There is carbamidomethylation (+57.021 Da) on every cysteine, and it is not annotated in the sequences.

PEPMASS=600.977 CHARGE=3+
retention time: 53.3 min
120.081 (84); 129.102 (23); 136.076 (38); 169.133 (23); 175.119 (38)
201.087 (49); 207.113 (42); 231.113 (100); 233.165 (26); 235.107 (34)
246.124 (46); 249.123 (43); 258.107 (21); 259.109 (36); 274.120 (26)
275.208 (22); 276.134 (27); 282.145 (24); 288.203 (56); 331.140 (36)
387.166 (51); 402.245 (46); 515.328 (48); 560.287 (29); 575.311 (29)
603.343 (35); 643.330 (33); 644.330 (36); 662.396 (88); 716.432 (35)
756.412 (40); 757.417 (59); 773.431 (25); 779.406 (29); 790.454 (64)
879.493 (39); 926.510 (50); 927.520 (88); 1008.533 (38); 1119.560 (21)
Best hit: EFQFLQEYLDNVKK [highly likely, 90%]
Chemical formula: C84H125N19O25; Monoisotopic mass: 1799.9094 Da; Share of listed intensity explained: 29%; Bond coverage: 5 of 13; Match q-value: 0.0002; Residues whose order the peaks leave open: E1-Q6, D10-V12
Fragment ions: 120.081 is imm F, 387.166 is b3-H2O, 249.123 is a2, 879.493 is y7, 1008.533 is y8, 136.076 is imm Y, 259.109 is b2-H2O, 716.432 is y6, 603.343 is y5, 560.287 is y9-NH3++, 129.102 is y1-H2O, 275.208 is y2, 1119.560 is y9-NH3

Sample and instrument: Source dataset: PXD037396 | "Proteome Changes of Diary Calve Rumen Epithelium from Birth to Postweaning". Organism(s): Bos taurus. The study follows how the rumen epithelium of dairy calves changes in protein make-up from birth to after weaning. Male Holstein calves were sampled at day 0, 30, 60 and 90 of age, five per age. Their rumen epithelium was profiled by label-free shotgun proteomics. Sample details: strain: Holstein; material: rumen epithelium. The digest was prepared with trypsin. The instrument in this experiment was Q Exactive HF; ions were fragmented by HCD.